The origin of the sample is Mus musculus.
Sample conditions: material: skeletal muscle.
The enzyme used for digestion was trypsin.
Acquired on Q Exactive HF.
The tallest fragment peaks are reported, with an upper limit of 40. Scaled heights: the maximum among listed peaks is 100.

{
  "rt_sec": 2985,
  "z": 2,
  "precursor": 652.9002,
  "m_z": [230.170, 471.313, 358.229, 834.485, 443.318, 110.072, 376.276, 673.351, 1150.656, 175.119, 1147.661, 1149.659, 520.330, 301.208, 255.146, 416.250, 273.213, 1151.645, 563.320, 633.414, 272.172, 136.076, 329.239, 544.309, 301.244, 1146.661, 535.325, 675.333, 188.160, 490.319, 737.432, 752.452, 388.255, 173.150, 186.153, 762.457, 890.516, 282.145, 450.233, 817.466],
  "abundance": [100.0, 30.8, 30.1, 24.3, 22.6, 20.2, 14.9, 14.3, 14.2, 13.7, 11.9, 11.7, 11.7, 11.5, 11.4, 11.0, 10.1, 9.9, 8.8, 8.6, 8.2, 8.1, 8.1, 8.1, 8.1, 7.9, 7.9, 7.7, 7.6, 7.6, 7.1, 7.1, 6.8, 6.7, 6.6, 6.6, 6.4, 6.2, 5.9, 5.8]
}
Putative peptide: [TMT6plex]-AGLPPSPALPR
Confidence: high
PTMs: a TMT 6/10/11-plex tag on the N-terminus; Elemental formula: C57[13C]4H102N15[15N]O15; Calculated monoisotopic mass: 1303.7815 Da; Explained intensity: 57%; Bond coverage: 7 of 10; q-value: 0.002; Organism: Mus musculus; Observed mass: 1303.786 Da; Residues whose order the peaks leave open: P5-S6, P7-L9
Fragment ions: 175.119 (y1); 230.170 (cleaved tag); 255.146 (y2-NH3); 272.172 (y2); 273.213 (a1); 282.145 (internal PPS); 301.208 (b1); 358.229 (b2); 443.318 (a3); 450.233 (internal PPSPA); 471.313 (b3); 563.320 (internal PPSPAL); 737.432 (y7); 752.452 (b6); 817.466 (y8-NH3); 834.485 (y8)